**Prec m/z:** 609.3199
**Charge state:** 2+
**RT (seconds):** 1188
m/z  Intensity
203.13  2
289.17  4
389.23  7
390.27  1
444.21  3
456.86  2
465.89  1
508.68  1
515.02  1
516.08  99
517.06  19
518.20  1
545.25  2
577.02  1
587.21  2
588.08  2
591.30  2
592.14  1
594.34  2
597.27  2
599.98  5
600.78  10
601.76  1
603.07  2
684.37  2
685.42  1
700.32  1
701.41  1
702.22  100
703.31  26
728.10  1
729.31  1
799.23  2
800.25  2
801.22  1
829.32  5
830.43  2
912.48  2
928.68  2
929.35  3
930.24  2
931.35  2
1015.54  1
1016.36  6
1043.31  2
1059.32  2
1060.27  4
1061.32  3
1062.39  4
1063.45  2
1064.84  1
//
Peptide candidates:
#1 (tmt)-GGGDPSETLR (99%)
Modifications: a TMT 6/10/11-plex tag on the N-terminus; Chemical formula: C47[13C]4H85N14[15N]O19; Calculated mass: 1216.6251 Da; Bond coverage: 3 of 9; Protein match: Rho guanine nucleotide exchange factor 18 (Arhgef18, Q6P9R4); Residues: 897-906; Organism: Mus musculus; Neutral mass: 1216.625 Da; Order taken from the database: G1-D4, P5-E7, T8-L9
Peak assignments: 389.23 [y3], 390.27 [y3 13C], 516.08 [b4], 517.06 [b4 13C], 684.37 [y6-H2O], 685.42 [y6-H2O 13C], 702.22 [y6], 703.31 [y6 13C], 829.32 [b7], 830.43 [b7 13C], 1043.31 [b9]

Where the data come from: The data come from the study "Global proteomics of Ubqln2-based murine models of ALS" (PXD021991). Species in the dataset: Homo sapiens and Mus musculus. Experimental condition: material: hippocampus; tmt channels: Ubqln2 knockout and wild type littermates mixed; method: TMT10-plex SPS-MS3, Orbitrap Fusion; fraction: 6. Digestion protease: trypsin. Fragmentation mode: CID. MS2 resolution: low (0.5 m/z tolerance).